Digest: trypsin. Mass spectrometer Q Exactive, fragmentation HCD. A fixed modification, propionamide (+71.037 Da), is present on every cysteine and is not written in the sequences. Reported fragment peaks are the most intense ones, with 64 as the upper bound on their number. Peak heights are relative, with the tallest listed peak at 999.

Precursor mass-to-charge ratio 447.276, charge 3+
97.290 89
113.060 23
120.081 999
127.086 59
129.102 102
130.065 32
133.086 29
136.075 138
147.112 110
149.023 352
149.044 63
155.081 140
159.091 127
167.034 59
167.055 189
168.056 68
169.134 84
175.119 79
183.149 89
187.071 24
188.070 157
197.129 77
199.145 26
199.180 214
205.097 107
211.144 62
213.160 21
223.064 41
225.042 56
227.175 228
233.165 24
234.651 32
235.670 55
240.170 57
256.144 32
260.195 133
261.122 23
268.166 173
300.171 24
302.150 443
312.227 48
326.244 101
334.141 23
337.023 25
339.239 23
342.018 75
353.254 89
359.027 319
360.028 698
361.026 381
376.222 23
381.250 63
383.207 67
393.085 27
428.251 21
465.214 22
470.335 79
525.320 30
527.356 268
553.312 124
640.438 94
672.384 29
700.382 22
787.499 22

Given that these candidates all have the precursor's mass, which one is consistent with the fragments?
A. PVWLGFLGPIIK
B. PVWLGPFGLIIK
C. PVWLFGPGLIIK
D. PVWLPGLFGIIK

A (PVWLGFLGPIIK). b and y ions matched: 11 for A, 6 for B, 6 for C and 4 for D.

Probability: 99%
Fragment matches: 120.081 Imm-F, 129.102 y1-H2O, 147.112 y1, 159.091 Imm-W, 169.134 a2, 197.129 b2, 235.670 y4++, 260.195 y2, 268.166 internal-LGP, 381.250 internal-LGPI, 383.207 b3, 470.335 y4, 525.320 a5, 527.356 y5, 553.312 b5, 640.438 y6, 672.384 a6, 700.382 b6, 787.499 y7